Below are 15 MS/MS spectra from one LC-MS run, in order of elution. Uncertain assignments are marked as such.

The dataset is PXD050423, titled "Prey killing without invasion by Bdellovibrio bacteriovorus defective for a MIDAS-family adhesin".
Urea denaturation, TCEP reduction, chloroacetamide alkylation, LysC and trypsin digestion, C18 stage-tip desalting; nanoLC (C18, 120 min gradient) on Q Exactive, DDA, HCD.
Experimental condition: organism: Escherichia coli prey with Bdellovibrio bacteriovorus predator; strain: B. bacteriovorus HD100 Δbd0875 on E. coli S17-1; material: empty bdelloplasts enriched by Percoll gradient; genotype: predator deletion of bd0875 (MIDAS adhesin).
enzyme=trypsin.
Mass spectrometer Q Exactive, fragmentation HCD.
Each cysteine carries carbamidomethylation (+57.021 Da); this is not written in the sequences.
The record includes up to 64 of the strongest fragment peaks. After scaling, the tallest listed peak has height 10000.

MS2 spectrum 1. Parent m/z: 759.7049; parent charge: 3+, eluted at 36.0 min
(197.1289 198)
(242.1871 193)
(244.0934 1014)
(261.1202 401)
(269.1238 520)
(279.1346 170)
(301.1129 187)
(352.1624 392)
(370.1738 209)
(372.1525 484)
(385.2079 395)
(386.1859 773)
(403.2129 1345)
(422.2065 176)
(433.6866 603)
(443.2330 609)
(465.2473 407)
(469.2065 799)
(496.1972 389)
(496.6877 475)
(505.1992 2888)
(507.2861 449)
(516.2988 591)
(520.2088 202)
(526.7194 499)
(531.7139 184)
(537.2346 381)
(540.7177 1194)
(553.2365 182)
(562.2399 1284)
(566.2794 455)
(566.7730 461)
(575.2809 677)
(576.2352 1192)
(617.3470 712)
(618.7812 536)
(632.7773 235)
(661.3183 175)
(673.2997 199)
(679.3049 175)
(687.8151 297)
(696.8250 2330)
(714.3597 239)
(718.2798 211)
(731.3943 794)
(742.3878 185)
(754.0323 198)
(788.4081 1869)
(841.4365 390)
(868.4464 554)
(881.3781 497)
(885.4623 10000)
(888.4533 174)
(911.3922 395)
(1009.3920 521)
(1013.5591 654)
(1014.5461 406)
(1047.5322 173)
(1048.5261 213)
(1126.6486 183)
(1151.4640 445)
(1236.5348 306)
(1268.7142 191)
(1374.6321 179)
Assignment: AGDQIQSGVDAAIKPGNTLPMR + a calcium ion in place of two protons (+37.947 Da) (site open)
Confidence in the match: 0.90
Alternative assignments: -
Ions assigned:
y3+	403.2129
y4+	516.2988
y5+	617.3470
y6+	731.3943
y7+	788.4081
y8+	885.4623
y8++	443.2330
y9+	1013.5591
y9++	507.2861
y10+	1126.6486
y12+	1268.7142
b3+	244.0934
b4+	372.1525
b10+	1009.3920
b12+	1151.4640
b14++	696.8250
y3-NH3+	386.1859
y6-NH3+	714.3597
y8-NH3+	868.4464
b14-H2O+	1374.6321
b14-H2O++	687.8151
p-NH3+++	754.0323
IK internal	242.1871
PGN internal	269.1238
GDQ internal	301.1129
PGNT internal	370.1738

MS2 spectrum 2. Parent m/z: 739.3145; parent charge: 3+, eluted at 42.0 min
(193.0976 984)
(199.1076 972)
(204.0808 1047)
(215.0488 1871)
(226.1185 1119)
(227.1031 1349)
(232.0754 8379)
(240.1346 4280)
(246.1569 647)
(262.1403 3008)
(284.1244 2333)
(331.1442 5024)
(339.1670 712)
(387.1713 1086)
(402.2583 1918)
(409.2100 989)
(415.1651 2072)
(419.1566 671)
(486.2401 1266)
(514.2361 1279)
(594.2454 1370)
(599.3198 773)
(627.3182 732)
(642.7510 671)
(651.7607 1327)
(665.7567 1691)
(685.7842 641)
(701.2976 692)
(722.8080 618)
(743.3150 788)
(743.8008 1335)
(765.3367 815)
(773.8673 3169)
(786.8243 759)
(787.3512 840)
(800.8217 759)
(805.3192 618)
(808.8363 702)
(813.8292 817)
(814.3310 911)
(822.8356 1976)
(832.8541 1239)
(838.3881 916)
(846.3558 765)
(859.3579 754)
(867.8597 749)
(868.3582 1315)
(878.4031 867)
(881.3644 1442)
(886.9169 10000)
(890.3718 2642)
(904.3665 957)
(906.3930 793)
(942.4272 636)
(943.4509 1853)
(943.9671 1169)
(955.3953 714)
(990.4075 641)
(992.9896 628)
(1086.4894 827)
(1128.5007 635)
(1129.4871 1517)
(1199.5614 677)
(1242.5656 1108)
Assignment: DGYTFVSHQQEVGTGYFDK, carrying a calcium ion in place of two protons (+37.947 Da) at an undetermined site
Confidence in the match: 0.40
Alternative assignments: -
Ions assigned:
y2+	262.1403
y3+	409.2100
b11++	665.7567
b13++	743.8008
b15++	822.8356
b16++	904.3665
b4-H2O+	419.1566
b15-H2O++	813.8292
b15-H2O++ iso1	814.3310

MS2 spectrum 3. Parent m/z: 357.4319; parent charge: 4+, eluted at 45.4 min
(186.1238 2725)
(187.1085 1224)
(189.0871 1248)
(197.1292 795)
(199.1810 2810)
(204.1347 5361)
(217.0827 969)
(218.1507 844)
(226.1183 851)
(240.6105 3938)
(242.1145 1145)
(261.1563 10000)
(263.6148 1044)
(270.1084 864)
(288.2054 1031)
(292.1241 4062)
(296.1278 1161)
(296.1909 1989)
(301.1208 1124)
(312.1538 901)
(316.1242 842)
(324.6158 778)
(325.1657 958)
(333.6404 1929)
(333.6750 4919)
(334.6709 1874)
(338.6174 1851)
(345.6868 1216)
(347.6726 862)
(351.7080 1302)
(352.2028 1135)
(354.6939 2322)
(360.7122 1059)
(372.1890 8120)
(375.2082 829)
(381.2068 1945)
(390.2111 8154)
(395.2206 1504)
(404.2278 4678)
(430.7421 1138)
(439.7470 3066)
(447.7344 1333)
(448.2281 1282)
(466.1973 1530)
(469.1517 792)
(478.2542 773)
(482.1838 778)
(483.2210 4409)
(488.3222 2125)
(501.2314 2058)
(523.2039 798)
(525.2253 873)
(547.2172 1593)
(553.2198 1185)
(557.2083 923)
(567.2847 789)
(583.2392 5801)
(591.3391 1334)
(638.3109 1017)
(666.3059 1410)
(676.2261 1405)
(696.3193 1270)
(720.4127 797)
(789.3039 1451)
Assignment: ASEISALIVEEGGK plus an aluminium ion in place of three protons (+23.958 Da), site not determined
Confidence in the match: 0.30
Alternative assignments: -
Ions assigned:
y2+	204.1347
y3+	261.1563
b6+	583.2392
b7+	696.3193
y2-H2O+	186.1238
y2-NH3+	187.1085
y4-H2O+	372.1890
y5-H2O+	501.2314

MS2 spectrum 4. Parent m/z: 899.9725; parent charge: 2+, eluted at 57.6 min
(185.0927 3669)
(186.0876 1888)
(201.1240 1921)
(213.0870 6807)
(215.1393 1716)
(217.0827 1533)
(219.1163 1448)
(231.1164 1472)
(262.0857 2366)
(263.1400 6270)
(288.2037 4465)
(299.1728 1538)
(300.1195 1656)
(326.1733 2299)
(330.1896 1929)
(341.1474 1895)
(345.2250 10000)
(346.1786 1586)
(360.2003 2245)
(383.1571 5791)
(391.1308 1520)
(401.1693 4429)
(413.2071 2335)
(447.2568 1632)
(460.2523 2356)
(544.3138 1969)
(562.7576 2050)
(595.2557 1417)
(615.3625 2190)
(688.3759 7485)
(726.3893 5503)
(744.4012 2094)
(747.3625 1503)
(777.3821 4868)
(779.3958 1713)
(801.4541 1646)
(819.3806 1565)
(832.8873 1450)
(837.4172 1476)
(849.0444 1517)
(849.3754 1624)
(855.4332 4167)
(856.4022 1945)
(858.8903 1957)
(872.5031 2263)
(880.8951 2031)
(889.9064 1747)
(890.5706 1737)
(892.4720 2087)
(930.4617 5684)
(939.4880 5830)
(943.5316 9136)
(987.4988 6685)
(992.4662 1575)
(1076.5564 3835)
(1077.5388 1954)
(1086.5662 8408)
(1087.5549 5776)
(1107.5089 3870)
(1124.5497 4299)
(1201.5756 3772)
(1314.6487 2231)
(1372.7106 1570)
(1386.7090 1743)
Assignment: (+26.02)-ADISSDQIAAIGITNQR
Confidence in the match: 0.40
Alternative assignments: -
Ions assigned:
y6+	688.3759
y7+	801.4541
y8+	872.5031
y9+	943.5316
y13+	1386.7090
b2+	213.0870
b3+	326.1733
b4+	413.2071
b8+	856.4022
a2+	185.0927

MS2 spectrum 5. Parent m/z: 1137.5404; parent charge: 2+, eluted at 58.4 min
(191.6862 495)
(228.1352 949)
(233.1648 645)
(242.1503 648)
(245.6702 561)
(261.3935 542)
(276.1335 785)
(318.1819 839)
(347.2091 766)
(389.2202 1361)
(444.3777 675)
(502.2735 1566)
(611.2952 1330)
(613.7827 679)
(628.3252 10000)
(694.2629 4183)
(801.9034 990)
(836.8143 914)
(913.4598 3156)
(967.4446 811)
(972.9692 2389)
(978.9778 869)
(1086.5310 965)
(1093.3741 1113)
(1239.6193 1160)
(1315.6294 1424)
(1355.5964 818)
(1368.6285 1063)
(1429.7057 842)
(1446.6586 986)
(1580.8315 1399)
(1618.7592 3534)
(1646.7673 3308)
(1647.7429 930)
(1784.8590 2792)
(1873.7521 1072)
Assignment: AEEAGVDLVEISPNAEPPVCR with a sodium ion in place of a proton (+21.982 Da) (unlocalised)
Confidence in the match: 0.40
Alternative assignments: -
Ions assigned:
y5+	628.3252
y11+	1239.6193
y14+	1580.8315
b7+	694.2629
b14+	1446.6586
b16+	1646.7673
y5-NH3+	611.2952
a16+	1618.7592
AGV internal	228.1352

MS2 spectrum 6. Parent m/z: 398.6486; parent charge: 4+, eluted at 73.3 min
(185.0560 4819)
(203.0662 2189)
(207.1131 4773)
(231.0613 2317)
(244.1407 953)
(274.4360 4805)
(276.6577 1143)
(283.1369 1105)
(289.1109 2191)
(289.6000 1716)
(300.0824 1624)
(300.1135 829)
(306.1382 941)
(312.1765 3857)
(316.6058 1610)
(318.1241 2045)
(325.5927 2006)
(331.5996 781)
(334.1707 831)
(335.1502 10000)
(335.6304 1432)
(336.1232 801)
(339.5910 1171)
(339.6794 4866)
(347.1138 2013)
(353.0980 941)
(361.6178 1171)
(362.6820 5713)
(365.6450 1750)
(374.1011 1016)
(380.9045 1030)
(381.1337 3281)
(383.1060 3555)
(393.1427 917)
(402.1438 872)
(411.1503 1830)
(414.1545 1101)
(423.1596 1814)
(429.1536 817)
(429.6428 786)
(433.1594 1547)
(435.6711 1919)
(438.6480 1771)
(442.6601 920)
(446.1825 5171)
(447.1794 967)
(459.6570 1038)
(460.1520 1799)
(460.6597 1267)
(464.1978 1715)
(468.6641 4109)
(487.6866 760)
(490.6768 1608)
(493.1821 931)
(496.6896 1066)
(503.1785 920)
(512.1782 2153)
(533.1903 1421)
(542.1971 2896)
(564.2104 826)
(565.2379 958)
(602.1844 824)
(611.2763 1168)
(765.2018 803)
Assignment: DDSFFDVYTECR and a calcium ion in place of two protons (+37.947 Da), position not fixed by the fragments
Confidence in the match: 0.90
Alternative assignments: -
Ions assigned:
y2+	335.1502
y4+	565.2379
y7++	490.6768
y8++	564.2104
b2+	231.0613
b6+	765.2018
y2-NH3+	318.1241
y3-H2O+	446.1825
b3-H2O+	300.0824
a2+	203.0662

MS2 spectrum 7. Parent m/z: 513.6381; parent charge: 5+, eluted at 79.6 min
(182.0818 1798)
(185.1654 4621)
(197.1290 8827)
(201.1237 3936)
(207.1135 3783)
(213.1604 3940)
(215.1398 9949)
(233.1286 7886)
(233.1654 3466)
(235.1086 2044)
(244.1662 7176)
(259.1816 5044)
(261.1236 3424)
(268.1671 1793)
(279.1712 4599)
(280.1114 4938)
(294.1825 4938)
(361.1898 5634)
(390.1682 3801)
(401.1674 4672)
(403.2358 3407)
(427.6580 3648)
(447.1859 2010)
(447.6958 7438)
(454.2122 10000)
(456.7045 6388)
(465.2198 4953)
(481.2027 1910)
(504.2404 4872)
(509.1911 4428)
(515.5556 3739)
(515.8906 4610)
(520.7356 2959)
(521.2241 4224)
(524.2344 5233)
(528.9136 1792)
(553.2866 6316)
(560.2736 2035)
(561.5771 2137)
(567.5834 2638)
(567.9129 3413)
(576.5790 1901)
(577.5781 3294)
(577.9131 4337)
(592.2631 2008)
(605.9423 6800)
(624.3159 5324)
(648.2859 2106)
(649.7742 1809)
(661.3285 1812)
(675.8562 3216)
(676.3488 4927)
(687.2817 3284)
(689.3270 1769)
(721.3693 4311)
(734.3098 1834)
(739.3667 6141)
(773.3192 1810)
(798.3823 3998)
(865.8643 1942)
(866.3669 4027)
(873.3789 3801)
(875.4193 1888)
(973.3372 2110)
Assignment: LGPYEFICTGRPDEGIPAVCFK and a calcium ion in place of two protons (+37.947 Da), position not fixed by the fragments
Confidence in the match: 0.40
Alternative assignments: -
Ions assigned:
y2+	294.1825
y3+	454.2122
y4+	553.2866
y5+	624.3159
y6+	721.3693
y6++	361.1898
y14+++	528.9136
b3+	268.1671
b5+	560.2736
b15++	865.8643
y9-H2O++	520.7356
y9-NH3++	521.2241
b6-H2O+	689.3270
PYE internal	390.1682
GPYE internal	447.1859
b15++ iso1	866.3669

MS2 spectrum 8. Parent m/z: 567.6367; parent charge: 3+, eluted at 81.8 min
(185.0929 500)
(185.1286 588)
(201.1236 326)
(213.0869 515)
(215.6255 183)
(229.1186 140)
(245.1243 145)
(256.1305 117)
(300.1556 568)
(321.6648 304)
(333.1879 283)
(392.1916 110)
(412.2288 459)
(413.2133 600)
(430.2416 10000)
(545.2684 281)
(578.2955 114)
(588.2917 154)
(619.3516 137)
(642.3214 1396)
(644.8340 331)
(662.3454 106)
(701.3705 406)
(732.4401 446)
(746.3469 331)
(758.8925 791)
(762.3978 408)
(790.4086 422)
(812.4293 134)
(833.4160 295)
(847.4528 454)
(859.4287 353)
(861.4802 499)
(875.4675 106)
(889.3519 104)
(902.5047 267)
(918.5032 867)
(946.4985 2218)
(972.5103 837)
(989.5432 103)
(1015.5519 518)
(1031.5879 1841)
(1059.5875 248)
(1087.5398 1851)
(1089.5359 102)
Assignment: unknown

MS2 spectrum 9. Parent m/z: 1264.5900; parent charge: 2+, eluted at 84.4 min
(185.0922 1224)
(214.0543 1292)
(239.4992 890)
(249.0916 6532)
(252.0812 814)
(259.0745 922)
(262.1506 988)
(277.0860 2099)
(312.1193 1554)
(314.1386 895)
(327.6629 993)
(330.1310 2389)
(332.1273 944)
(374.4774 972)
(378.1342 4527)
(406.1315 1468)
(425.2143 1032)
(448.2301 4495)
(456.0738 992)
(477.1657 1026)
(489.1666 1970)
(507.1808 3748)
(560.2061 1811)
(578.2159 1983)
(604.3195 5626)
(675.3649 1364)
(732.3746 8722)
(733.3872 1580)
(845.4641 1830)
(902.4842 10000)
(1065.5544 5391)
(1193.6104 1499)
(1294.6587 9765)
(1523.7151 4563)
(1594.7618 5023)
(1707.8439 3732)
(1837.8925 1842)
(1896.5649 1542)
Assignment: TM(+15.99)EEALELANDTQYGLGAGVWSR as its M+1 isotope
Confidence in the match: 0.99
Alternative assignments: -
Elemental formula: C108H167N29O39S; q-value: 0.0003
Ions assigned:
y2+	262.1506
y3+	448.2301
y5+	604.3195
y6+	675.3649
y7+	732.3746
y8+	845.4641
y9+	902.4842
y10+	1065.5544
y11+	1193.6104
y12+	1294.6587
y14+	1523.7151
y15+	1594.7618
y16+	1707.8439
b2+	249.0916
b3+	378.1342
b4+	507.1808
b5+	578.2159
b2-CH4SO+	185.0922
b4-H2O+	489.1666
b5-H2O+	560.2061
M(+15.99)E-H2O internal	259.0745
M(+15.99)E internal	277.0860
EEA-H2O internal	312.1193
EEA internal	330.1310
M(+15.99)EE internal	406.1315
M(+15.99)EEA internal	477.1657

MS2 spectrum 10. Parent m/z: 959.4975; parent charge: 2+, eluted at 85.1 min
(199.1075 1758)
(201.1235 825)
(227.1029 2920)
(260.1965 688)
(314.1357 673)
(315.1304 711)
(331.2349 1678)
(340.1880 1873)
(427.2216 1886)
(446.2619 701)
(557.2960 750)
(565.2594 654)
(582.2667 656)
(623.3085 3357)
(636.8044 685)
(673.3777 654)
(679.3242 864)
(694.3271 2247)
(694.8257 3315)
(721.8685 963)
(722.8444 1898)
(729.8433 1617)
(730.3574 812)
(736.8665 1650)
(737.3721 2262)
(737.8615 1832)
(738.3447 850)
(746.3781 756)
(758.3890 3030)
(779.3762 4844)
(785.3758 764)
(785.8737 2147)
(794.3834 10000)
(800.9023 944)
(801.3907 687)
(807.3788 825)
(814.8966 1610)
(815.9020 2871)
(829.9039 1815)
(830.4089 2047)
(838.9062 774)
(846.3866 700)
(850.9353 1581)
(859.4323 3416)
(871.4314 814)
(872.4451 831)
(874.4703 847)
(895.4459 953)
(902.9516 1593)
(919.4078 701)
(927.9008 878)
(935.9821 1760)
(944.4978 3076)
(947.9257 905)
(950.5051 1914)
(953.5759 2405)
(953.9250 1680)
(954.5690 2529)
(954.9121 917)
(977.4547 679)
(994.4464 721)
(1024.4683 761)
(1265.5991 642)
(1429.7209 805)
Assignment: ISPELLQISPEVQDALK plus a calcium ion in place of two protons (+37.947 Da), site not determined
Confidence in the match: 0.90
Alternative assignments: -
Ions assigned:
y2+	260.1965
y3+	331.2349
y4+	446.2619
y6+	673.3777
y9+	1024.4683
y11+	1265.5991
y13++	746.3781
y15++	859.4323
y16++	902.9516
b2+	201.1235
b4+	427.2216
y5-NH3+	557.2960
y8-H2O+	919.4078
y13-H2O++	737.3721
y15-NH3++	850.9353
p-H2O++	950.5051
SPE internal	314.1357
QDA internal	315.1304
PEL internal	340.1880

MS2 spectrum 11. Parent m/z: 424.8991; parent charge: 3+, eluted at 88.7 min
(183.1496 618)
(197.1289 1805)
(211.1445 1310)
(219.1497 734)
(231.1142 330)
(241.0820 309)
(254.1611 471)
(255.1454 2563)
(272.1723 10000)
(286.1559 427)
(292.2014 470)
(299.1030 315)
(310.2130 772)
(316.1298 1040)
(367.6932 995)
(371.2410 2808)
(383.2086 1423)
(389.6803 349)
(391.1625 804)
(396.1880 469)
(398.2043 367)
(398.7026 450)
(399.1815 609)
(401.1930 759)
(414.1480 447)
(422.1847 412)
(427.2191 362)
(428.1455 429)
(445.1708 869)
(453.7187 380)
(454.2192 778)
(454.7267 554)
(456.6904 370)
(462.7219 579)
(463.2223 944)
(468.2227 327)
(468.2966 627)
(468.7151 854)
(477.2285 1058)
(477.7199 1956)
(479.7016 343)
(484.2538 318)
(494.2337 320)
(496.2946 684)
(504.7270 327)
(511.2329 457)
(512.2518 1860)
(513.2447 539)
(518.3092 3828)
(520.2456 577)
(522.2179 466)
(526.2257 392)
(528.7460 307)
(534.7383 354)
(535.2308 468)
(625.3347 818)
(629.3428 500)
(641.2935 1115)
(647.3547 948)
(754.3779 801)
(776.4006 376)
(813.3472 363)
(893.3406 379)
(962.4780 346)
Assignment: IPVWEEFVPR as its M+1 isotope
Confidence in the match: 0.99
Alternative assignments: -
Elemental formula: C62H90N14O15; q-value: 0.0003
Ions assigned:
y2+	272.1723
y3+	371.2410
y4+	518.3092
y5+	647.3547
y6+	776.4006
y7+	962.4780
b2+	211.1445
b3+	310.2130
b4+	496.2946
b5+	625.3347
b6+	754.3779
y2-H2O+	254.1611
y2-NH3+	255.1454
y5-H2O+	629.3428
b3-H2O+	292.2014
a2+	183.1496
a4+	468.2966
PV internal	197.1289
VW internal	286.1559
WE internal	316.1298
PVW internal	383.2086
WEE internal	445.1708
PVWE internal	512.2518
PVWEE internal	641.2935

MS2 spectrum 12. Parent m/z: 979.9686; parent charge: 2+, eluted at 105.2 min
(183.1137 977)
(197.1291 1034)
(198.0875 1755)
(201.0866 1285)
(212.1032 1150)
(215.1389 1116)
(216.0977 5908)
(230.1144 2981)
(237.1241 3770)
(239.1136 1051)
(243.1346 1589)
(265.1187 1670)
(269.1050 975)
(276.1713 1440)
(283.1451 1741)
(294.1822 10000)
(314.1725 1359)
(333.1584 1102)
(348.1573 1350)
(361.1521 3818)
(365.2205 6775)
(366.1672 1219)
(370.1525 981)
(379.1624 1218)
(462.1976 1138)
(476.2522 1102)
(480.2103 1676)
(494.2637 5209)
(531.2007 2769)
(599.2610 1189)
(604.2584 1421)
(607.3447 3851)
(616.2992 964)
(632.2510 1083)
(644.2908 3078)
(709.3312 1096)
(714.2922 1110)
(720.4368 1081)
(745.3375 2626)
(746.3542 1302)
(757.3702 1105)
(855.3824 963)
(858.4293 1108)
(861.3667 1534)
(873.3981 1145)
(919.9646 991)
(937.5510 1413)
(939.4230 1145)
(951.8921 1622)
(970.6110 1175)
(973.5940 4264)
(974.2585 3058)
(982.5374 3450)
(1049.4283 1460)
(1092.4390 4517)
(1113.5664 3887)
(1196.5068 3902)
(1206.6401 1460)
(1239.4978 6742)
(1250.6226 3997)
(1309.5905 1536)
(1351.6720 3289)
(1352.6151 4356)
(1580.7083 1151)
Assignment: (+43.01)-ATYTQTHMDFIIEAFK
Confidence in the match: 0.85
Alternative assignments: -
Elemental formula: C89H131N21O27S; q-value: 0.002
Ions assigned:
y2+	294.1822
y3+	365.2205
y4+	494.2637
y5+	607.3447
y6+	720.4368
y8+	982.5374
y9+	1113.5664
y10+	1250.6226
y11+	1351.6720
b2+	216.0977
b3+	379.1624
b4+	480.2103
b9+	1092.4390
b10+	1239.4978
b11+	1352.6151
y2-H2O+	276.1713
y4-H2O+	476.2522
b2-H2O+	198.0875
b3-H2O+	361.1521
b4-H2O+	462.1976
EA internal	201.0866
TQ-H2O internal	212.1032
IE-CO internal	215.1389
TQ internal	230.1144
TY-CO internal	237.1241
TH internal	239.1136
IE internal	243.1346
TY internal	265.1187
HM internal	269.1050
IEA internal	314.1725
EAF internal	348.1573
TYT internal	366.1672
THM internal	370.1525
HMDF internal	531.2007

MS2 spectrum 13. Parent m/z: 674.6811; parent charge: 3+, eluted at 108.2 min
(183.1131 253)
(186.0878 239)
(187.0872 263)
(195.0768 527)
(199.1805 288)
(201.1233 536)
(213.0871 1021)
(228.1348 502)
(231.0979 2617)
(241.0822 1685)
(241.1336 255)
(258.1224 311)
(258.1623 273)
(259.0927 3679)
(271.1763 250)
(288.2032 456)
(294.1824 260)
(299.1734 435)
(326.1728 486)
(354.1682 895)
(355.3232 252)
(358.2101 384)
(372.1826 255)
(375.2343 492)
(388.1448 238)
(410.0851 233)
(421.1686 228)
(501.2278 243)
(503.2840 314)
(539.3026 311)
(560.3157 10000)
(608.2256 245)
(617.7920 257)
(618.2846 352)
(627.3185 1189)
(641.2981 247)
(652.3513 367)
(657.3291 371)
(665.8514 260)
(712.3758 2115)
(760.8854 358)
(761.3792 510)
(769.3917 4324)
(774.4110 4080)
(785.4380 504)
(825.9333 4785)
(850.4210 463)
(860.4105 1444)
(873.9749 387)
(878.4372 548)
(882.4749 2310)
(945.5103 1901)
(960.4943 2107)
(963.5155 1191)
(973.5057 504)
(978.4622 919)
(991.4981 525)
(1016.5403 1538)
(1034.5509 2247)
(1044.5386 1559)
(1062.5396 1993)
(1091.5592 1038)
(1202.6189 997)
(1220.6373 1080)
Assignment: no reliable match

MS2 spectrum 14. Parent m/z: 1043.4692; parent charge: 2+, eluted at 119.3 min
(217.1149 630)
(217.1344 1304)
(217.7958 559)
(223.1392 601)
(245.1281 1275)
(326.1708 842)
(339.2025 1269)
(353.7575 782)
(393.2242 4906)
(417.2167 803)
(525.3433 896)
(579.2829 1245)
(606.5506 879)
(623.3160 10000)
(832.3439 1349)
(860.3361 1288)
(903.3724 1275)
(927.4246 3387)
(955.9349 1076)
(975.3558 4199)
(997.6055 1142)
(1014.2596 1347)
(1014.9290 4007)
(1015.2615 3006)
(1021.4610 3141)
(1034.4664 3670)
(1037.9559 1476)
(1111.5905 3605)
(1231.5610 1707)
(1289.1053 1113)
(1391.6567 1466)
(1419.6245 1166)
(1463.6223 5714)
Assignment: MTPFMTEDFLLDTEFAR, carrying a sodium ion in place of a proton (+21.982 Da) at an undetermined site
Confidence in the match: 0.30
Alternative assignments: -
Ions assigned:
y3+	393.2242
y5+	623.3160
y9+	1111.5905
y15++	927.4246
b7+	860.3361
b8+	975.3558
b12+	1463.6223
p-H2O++	1034.4664
PF-CO internal	217.1344
PF internal	245.1281

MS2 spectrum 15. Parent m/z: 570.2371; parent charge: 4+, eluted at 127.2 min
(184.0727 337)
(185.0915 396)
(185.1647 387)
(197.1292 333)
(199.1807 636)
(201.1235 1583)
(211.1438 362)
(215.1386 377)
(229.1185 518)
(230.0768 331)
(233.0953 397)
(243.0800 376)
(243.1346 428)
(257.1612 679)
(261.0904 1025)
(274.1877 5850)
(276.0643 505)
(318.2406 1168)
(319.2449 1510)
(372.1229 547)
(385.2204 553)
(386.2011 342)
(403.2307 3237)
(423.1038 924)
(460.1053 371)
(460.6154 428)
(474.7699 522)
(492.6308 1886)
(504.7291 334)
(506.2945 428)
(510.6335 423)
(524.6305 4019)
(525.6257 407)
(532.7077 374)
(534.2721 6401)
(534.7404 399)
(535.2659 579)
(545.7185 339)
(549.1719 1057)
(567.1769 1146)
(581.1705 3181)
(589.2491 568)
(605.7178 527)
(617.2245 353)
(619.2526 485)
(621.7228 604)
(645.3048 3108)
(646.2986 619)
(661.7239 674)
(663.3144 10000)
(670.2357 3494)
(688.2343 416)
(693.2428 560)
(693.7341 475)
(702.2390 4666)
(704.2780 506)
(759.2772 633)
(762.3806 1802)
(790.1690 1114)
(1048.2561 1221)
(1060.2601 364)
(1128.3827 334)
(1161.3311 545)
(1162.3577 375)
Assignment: CDM(+15.99)VDDEELLELVEMEVR with a calcium ion in place of two protons (+37.947 Da) (unlocalised)
Confidence in the match: 0.90
Alternative assignments: -
Ions assigned:
y2+	274.1877
y3+	403.2307
y4+	534.2721
y5+	663.3144
y6+	762.3806
b2+	276.0643
b3+	423.1038
b6+	790.1690
b8+	1048.2561
b9+	1161.3311
y2-NH3+	257.1612
y3-H2O+	385.2204
y3-NH3+	386.2011
y5-H2O+	645.3048
VE-CO internal	201.1235
EL-CO internal	215.1386
VE internal	229.1185
EM-CO internal	233.0953
EM-H2O internal	243.0800
EL internal	243.1346
EM internal	261.0904